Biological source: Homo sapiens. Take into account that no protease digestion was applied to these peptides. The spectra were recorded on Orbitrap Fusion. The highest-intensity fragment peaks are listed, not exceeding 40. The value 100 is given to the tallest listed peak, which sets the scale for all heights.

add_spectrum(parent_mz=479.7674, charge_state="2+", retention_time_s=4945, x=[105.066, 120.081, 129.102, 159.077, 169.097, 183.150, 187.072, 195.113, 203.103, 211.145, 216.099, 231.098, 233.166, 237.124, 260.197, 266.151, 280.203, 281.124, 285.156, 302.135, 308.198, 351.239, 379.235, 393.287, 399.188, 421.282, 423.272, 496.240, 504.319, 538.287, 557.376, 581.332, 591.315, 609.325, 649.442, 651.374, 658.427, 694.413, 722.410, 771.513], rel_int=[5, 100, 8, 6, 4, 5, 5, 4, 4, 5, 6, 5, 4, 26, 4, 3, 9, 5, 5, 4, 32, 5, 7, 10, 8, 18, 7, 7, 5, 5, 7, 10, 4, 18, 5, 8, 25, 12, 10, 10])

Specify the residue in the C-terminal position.
A (alanine).

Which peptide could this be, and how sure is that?
TEAPPIIFA (prob. 99%)

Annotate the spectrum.
- 120.081: F immonium
- 169.097: internal-AP
- 183.150: internal-PI-28
- 195.113: internal-PP
- 203.103: a2
- 211.145: internal-PI
- 231.098: b2
- 237.124: y2
- 266.151: internal-APP
- 302.135: b3
- 308.198: internal-PPI
- 379.235: internal-APPI
- 399.188: b4
- 421.282: internal-PPII
- 496.240: b5
- 581.332: a6
- 591.315: b6-18
- 609.325: b6
- 694.413: a7
- 722.410: b7

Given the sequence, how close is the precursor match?
m/z (calc) = 479.7658; error = +3.2 ppm.